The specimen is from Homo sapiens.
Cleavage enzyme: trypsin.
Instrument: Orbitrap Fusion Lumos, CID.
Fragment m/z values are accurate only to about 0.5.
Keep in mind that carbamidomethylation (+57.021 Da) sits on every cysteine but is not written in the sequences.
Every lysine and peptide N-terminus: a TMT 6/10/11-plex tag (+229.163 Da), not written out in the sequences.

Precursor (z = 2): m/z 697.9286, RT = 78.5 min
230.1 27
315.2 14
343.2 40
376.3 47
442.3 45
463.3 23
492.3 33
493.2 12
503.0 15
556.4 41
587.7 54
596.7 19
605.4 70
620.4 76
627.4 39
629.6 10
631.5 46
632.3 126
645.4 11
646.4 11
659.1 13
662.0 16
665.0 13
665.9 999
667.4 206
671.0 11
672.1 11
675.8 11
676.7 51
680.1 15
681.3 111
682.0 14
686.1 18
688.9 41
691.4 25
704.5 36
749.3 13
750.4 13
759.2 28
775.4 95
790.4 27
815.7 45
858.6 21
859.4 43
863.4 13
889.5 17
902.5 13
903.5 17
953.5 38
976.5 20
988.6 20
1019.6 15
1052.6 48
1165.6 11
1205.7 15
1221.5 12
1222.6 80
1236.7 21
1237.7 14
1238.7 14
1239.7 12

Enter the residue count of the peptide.
The peptide is 8 residues long.

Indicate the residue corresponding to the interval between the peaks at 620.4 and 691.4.
The spacing comes out at 71.0. That corresponds to alanine (A), residue mass 71.0.

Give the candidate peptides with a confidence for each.
IVYVAPM[Oxidation]K
Confidence in the match: very high
Alternative assignments: none in contention

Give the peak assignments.
775.4 b5, 620.4 y3, 605.4 b3, 1052.6 y7, 376.3 y1, 442.3 b2, 688.9 parent-H2O^2, 343.2 b1, 953.5 y6, 704.5 b4, 790.4 y5, 691.4 y4, 1019.6 b7

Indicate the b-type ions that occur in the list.
b1, b2, b3, b4, b5 and b7.